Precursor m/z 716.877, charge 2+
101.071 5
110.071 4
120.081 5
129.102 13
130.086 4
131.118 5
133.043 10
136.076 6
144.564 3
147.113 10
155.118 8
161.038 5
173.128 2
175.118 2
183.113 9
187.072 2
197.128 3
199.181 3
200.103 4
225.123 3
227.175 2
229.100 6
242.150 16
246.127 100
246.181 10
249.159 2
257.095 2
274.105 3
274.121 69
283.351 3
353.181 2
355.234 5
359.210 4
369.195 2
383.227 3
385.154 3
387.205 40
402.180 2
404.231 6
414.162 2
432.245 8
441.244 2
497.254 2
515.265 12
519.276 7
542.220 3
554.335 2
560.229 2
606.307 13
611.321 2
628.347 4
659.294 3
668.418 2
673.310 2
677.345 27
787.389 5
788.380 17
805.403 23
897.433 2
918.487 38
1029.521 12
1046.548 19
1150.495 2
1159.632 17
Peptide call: C[+57.0215]LLQIQASSGEVK
Estimated confidence: 0.99
Modifications: carbamidomethylation on C1 | Formula: C60H105N17O21S | Explained intensity: 83% | Observed mass: 1431.739 Da
Annotated peaks:
| m/z | ion |
|---|---|
| 101.071 | imm Q |
| 129.102 | y1-H2O |
| 130.086 | y1-NH3 |
| 133.043 | a1 |
| 147.113 | y1 |
| 187.072 | int. GE |
| 199.181 | int. LL-CO |
| 200.103 | int. QA |
| 227.175 | int. LL |
| 242.150 | int. LQ |
| 246.127 | a2 |
| 246.181 | y2 |
| 274.105 | int. SGE |
| 274.121 | b2 |
| 355.234 | int. LLQ |
| 359.210 | a3 |
| 369.195 | b3-H2O |
| 387.205 | b3 |
| 432.245 | y4 |
| 441.244 | int. QIQA |
| 497.254 | b4-H2O |
| 515.265 | b4 |
| 519.276 | y5 |
| 606.307 | y6 |
| 611.321 | b5-NH3 |
| 628.347 | b5 |
| 677.345 | y7 |
| 787.389 | y8-H2O |
| 788.380 | y8-NH3 |
| 805.403 | y8 |
| 918.487 | y9 |
| 1029.521 | y10-NH3 |
| 1046.548 | y10 |
| 1159.632 | y11 |

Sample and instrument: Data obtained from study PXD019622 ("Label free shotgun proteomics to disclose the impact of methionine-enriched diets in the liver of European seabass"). Sampled organism(s): Dicentrarchus labrax. The sample: material: liver; time: 85 days of feeding. Proteolytic enzyme: trypsin. Instrument | Q Exactive.